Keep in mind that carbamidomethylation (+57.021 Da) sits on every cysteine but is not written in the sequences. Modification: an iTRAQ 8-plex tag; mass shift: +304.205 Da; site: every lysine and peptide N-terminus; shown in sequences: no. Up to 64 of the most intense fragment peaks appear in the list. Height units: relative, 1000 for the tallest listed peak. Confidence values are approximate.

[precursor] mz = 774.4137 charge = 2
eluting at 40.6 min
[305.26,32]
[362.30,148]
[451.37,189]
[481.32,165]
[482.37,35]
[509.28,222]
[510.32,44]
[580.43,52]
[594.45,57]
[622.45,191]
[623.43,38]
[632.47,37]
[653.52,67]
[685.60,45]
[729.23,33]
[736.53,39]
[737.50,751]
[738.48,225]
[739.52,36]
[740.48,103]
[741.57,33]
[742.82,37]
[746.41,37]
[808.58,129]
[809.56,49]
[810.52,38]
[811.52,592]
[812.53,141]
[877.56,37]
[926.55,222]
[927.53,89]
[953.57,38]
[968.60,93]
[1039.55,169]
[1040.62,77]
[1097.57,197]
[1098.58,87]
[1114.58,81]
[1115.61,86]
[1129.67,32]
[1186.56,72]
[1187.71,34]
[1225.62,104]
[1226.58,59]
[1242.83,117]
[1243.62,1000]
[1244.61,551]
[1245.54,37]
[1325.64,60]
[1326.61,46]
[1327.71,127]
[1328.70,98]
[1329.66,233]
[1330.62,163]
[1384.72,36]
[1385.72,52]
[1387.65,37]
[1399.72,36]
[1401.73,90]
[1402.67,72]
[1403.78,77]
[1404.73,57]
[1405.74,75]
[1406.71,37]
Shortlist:
  GFLDACEK - 90%
Modified residues: only the fixed ones
Precursor mass error: -9.5 ppm
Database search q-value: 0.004
Source protein: Elongation factor G, mitochondrial (Gfm1, Q07803)
Residues: 589-596
Observed mass: 1546.813 Da
Residues whose order the peaks leave open: none
Assignments:
b(1): 362.30
y(1): 451.37
a(2): 481.32
b(2): 509.28
b(2) 13C: 510.32
y(2): 580.43
a(3): 594.45
b(3): 622.45
b(3) 13C: 623.43
b(4): 737.50
b(4) 13C: 738.48
y(3): 740.48
y(3) 13C: 741.57
b(5): 808.58
b(5) 13C: 809.56
y(4): 811.52
y(4) 13C: 812.53
y(5): 926.55
y(5) 13C: 927.53
b(6): 968.60
y(6): 1039.55
y(6) 13C: 1040.62
b(7): 1097.57
b(7) 13C: 1098.58
y(7): 1186.56
y(7) 13C: 1187.71

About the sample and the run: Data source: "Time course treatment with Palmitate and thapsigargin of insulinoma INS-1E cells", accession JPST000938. The sample was taken from Rattus rattus. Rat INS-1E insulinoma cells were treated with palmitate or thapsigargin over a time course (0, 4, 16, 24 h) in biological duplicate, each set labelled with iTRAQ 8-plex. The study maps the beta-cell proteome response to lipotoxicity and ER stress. Proteins digested, iTRAQ 8-plex labelled, pooled, fractionated by liquid chromatography (fractions each run separately), analysed by LC-MS/MS on LTQ Orbitrap Velos. Sample details: material: INS-1E insulinoma cells; strain: INS-1E. Digestion was done with trypsin. Precursors were fragmented using CID; instrument: LTQ Orbitrap Velos. Low-resolution MS/MS; allow 0.5 m/z on fragment masses.